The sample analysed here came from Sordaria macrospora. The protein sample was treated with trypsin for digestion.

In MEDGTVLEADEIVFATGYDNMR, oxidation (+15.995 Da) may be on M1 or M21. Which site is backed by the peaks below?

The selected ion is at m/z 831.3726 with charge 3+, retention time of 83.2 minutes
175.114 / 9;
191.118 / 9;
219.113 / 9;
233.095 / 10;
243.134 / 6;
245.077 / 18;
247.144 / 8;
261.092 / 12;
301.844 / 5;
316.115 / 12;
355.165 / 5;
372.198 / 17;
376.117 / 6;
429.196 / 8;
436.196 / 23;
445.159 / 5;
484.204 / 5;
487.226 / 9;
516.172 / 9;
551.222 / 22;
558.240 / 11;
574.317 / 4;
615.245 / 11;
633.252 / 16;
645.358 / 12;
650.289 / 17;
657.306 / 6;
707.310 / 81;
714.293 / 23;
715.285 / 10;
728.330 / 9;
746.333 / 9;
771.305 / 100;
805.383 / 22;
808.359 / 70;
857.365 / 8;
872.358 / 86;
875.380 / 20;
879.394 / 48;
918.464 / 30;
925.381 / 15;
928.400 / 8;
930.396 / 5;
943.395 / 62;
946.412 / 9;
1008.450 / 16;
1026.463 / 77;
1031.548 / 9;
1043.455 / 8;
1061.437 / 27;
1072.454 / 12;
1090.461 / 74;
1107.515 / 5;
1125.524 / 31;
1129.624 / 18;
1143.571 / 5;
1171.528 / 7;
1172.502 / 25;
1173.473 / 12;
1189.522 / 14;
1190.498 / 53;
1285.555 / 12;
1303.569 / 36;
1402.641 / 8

The evidence from y(6) at 771.305, y(7) at 872.358 and y(9) at 1090.461 fits M21 and not M1. MEDGTVLEADEIVFATGYDNM(ox)R, modified at M21.

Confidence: 99%
Annotation: y(6) (771.305), y(7) (872.358), y(6)-CH4SO (707.310), y(9)-CH4SO (1026.463), y(9) (1090.461), y(7)-CH4SO (808.359), y(8) (943.395), b(11) (1190.498), y(8)-CH4SO (879.394), b(12) (1303.569), y(10)-CH4SO (1125.524), b(10) (1061.437), y(10)-NH3 (1172.502), y(3) (436.196), y(5) (714.293), y(4) (551.222), b(8) (875.380), internal ED (245.077), y(5)-CH4SO (650.289), y(3)-CH4SO (372.198), b(6) (633.252), y(8)-H2O (925.381), y(10) (1189.522), b(2) (261.092), b(12)-H2O (1285.555), y(9)-H2O (1072.454), internal EAD (316.115), b(6)-H2O (615.245), a(2) (233.095), b(7) (746.333), internal FA (219.113), internal FA-CO (191.118), b(5)-H2O (516.172), b(7)-H2O (728.330), b(9) (946.412), y(4)-CH4SO (487.226), b(8)-H2O (857.365), b(10)-H2O (1043.455), internal LEAD (429.196), internal VF (247.144), b(13) (1402.641), b(9)-H2O (928.400), y(10)-H2O (1171.528), b(3) (376.117), internal LE (243.134), y(20)-H2O²⁺ (1107.515), internal EADE (445.159)